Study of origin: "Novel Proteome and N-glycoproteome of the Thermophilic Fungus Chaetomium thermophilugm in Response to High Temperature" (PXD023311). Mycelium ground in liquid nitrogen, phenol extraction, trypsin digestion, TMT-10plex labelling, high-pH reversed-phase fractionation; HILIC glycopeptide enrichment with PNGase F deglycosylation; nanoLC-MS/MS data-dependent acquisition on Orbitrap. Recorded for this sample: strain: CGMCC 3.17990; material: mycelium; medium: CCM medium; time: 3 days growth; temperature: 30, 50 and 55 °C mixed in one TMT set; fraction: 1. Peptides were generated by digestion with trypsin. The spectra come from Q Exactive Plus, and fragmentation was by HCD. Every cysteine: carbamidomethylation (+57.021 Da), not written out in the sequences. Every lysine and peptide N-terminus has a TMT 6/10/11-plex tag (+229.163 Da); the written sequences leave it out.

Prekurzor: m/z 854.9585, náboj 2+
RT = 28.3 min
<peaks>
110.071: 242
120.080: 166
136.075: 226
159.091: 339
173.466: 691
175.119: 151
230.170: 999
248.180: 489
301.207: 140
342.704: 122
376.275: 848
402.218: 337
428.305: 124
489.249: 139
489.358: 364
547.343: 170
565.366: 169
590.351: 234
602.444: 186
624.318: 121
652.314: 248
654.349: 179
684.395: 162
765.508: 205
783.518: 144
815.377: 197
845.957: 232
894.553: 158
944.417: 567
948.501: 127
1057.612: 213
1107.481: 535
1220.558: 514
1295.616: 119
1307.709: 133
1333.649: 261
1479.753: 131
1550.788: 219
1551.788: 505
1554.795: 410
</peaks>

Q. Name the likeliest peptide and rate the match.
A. GDSYYEYLIK
Confidence: near certain

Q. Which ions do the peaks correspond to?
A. 230.170 cleaved tag, 376.275 y1, 944.417 b6, 1107.481 b7, 1220.558 b8, 489.358 y2, 402.218 b2, 1333.649 b9, 652.314 b4, 845.957 precursor-H2O²⁺, 136.075 imm. Y, 1057.612 y6, 765.508 y4, 815.377 b5, 602.444 y3, 894.553 y5, 489.249 b3, 1307.709 y8, 624.318 a4

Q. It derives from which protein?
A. alpha-1,2-Mannosidase (CTHT_0054060, G0SBM0, Chaetomium thermophilum), residues 492 to 501.

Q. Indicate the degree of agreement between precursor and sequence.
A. Compared with the calculated m/z (854.9635), the error amounts to -5.9 ppm.

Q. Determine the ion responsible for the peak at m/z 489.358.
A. m/z 489.358, ion y2, the last 2 residues (IK), charge 1+.

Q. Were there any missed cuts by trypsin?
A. No, none.